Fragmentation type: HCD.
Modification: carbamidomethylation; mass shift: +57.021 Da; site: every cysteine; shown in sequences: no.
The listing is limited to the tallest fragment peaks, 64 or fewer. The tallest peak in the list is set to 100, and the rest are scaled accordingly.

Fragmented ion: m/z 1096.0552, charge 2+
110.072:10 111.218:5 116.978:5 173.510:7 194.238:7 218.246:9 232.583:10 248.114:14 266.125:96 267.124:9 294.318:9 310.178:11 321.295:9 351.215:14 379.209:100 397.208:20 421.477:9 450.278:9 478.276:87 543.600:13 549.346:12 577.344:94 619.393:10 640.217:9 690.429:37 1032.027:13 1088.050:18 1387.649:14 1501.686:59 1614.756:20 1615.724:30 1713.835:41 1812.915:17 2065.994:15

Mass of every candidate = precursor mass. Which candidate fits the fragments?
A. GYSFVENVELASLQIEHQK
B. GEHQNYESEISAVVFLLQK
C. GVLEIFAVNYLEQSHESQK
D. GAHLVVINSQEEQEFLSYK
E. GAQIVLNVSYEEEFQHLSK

Option D. Looking at matched b and y ions, we get 0 for A, 0 for B, 0 for C, 13 for D and 1 for E.

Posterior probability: 99%
Ions assigned:
310.178	y2 +YK
397.208	y3 +S
1387.649	y11
1501.686	y12 +N
1614.756	y13 +I
1713.835	y14 +V
1812.915	y15 +V
1032.027	y17++ +HL
266.125	b3 +GAH
379.209	b4 +L
478.276	b5 +V
577.344	b6 +V
690.429	b7 +I
248.114	b3-H2O
351.215	a4
110.072	imm. H